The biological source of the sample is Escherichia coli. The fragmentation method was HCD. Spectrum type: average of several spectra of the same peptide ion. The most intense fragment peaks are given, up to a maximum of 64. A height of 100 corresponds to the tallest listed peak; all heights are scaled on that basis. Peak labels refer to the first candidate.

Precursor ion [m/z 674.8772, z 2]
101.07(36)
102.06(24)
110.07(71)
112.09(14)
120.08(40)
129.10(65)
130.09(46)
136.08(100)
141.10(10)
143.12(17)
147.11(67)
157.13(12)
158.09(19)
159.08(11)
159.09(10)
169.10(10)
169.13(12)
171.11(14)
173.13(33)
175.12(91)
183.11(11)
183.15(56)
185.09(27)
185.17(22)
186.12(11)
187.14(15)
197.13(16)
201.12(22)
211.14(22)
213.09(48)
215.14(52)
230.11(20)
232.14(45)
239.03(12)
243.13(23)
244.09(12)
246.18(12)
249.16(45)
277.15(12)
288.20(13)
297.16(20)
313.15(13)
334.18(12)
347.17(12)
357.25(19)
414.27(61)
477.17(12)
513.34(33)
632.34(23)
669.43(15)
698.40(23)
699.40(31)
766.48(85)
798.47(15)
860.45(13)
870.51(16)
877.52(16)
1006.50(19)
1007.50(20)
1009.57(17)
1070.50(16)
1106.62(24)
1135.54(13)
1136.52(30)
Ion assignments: y1+ +K 147.11; y3+ +PI 357.25; y4+ +G 414.27; y5+ +V 513.34; y7+ +GV 669.43; y8+ +P 766.48; y10+ +DQ 1009.57; y11+ +P 1106.62; b2+ +IE 243.13; y1-H2O+ 129.10; y1-NH3+ 130.09; y9-NH3+ 877.52; a2+ 215.14; Q immonium 101.07; E immonium 102.06
Suggested sequence: IEPDQPGVVGPIK [confident, 99%]
Mods: none | Formula: C61H101N15O19 | Theoretical neutral mass: 1347.7398 Da | Share of listed intensity explained: 33% | Cleavages seen: 8 of 12 | Protein match: Aconitate hydratase B (acnB, P36683) | Position in protein: 209-221 | Organism: Escherichia coli